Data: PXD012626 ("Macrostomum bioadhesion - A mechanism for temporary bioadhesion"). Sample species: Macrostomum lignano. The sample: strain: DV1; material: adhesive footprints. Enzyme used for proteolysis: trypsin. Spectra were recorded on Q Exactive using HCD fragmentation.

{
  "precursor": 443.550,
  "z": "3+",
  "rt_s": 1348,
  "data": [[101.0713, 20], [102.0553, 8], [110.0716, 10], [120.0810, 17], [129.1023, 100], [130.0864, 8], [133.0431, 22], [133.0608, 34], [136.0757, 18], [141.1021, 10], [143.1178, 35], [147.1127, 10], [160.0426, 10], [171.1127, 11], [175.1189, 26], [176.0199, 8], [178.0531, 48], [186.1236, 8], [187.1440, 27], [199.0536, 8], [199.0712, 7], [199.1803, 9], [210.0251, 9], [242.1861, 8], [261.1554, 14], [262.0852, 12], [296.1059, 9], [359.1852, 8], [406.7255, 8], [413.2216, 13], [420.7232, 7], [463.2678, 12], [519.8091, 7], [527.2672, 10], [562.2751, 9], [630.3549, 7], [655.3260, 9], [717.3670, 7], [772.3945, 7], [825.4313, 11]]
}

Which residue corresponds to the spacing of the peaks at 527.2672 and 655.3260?
It works out to 128.0588, which fits glutamine (Q) (residue mass 128.0586).

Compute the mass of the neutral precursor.
Neutral mass: 1327.628 Da; formula: (m/z − 1.00728) × 3.

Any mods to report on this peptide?
Yes. On the peptide: carbamidomethylation on C1.

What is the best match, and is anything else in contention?
C(cam)ETLGLQNHTR - 98%

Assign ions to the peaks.
101.0713 = Imm-Q, 102.0553 = Imm-E, 110.0716 = Imm-H, 133.0431 = a1, 175.1189 = y1, 262.0852 = a2, 413.2216 = y3, 527.2672 = y4, 655.3260 = y5, 825.4313 = y7

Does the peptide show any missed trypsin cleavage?
Missed cleavages: none.

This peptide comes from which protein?
Uncharacterized protein (BOX15_Mlig026982g1, A0A267FSM9), residues 81 to 91; the same sequence is also encoded elsewhere (other genes: 1).

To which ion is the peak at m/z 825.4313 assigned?
The ion observed at m/z 825.4313 is y7. It represents the last 7 residues (GLQNHTR), charge 1+.

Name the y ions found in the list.
y1, y3, y4, y5 and y7.